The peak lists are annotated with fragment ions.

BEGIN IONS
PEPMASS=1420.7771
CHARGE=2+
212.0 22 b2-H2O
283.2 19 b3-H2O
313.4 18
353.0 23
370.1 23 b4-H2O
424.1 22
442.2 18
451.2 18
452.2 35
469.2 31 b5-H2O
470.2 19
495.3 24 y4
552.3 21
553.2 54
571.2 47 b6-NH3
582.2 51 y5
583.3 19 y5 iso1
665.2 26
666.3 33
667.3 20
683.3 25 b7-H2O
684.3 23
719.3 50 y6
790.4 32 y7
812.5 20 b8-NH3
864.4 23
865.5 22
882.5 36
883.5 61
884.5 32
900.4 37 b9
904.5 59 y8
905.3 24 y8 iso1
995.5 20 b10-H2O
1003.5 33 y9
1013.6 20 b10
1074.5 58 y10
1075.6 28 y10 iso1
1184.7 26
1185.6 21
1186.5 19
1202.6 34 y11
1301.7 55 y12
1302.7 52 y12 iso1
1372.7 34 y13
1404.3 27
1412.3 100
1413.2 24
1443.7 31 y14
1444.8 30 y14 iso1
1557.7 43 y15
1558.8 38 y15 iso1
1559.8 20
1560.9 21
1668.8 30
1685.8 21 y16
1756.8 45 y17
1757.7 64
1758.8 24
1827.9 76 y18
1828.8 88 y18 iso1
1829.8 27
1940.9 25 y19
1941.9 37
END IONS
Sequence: QTASVTLQAIAAQNAAVQAVNAHSNILK(+8.01) (confidence 0.99)
Mods: a heavy SILAC label on K28 | Chemical formula: C115[13C]6H206N36[15N]2O40 | Monoisotopic mass: 2839.5396 Da | Mass error: +0.0 ppm | Cleavages seen: 16 of 27 | Taxon: Homo sapiens

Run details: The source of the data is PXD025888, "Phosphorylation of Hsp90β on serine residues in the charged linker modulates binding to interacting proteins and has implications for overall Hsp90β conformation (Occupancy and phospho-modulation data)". Sample organism: Homo sapiens. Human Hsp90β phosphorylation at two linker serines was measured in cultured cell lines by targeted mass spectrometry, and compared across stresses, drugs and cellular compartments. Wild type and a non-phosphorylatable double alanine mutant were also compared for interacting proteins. MS used: Orbitrap Fusion. Fragment m/z values are accurate only to about 0.5.